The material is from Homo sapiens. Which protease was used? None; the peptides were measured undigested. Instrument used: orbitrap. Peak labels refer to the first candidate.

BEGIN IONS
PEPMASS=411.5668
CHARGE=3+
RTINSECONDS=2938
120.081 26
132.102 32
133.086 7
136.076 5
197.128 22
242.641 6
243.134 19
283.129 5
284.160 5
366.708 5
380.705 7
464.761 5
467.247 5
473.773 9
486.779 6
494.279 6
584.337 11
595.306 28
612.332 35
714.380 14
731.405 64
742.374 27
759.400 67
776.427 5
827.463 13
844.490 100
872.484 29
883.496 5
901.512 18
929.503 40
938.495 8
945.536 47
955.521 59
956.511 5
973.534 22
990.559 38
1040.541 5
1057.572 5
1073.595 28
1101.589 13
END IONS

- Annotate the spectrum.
  844.490 = a(7) | 759.400 = b(6) | 731.405 = y(6)-H2O | 955.521 = b(8)-H2O | 945.536 = a(8) | 612.332 = b(5) | 132.102 = y(1) | 872.484 = b(7) | 595.306 = b(5)-NH3 | 1073.595 = a(9) | 742.374 = b(6)-NH3 | 120.081 = immonium F | 973.534 = b(8) | 243.134 = y(2)-NH3 | 1101.589 = b(9) | 584.337 = a(5) | 242.641 = b(4)^2 | 467.247 = b(4)-NH3 | 956.511 = b(8)-NH3

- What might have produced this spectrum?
  RNGRQFLTQL - 0.99

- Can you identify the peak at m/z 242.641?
  The ion b(4)^2 accounts for m/z 242.641: the first 4 residues (RNGR), charge 2+.